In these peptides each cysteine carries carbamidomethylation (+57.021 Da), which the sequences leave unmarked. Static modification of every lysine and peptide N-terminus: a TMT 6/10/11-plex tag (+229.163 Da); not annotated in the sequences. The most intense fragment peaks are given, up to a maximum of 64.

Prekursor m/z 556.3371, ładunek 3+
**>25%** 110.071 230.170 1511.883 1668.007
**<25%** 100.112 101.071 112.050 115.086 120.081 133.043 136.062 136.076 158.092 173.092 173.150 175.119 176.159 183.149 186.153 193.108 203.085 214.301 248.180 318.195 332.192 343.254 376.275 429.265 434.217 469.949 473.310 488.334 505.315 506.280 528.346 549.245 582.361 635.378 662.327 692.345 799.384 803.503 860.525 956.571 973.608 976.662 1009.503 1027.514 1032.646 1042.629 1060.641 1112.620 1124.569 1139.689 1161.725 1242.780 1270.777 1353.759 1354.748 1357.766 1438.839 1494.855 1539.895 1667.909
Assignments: 376.275 is y1 +K; 505.315 is y2 +E; 488.334 is y4++ +LK; 1161.725 is y6 +AD; 506.280 is b2 +FE; 692.345 is b4 +AD; 120.081 is Imm-F; 230.170 is cleaved tag
Putative peptide: FEADLKEK (90%)
Mods: only the fixed ones
Calculated monoisotopic mass: 1665.9910 Da
Precursor mass error: -0.9 ppm
Backbone bonds with an ion: 4 of 7
Source protein: Inhibitor of growth protein 4 (ING4, Q9UNL4)
Protein's organism: Homo sapiens

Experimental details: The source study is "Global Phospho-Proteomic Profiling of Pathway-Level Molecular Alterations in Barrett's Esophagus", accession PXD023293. Species of origin: Homo sapiens. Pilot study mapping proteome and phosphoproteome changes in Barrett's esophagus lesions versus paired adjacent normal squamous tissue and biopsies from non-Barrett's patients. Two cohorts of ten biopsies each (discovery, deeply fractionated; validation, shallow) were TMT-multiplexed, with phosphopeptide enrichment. Sample details: material: esophageal biopsy; multiplexed: Barrett's esophagus, paired adjacent normal and non-Barrett's control biopsies. The digestion used trypsin. Data acquired on Q Exactive HF-X. Fragment peaks have been charge-reduced to 1+ wherever their charge could be determined.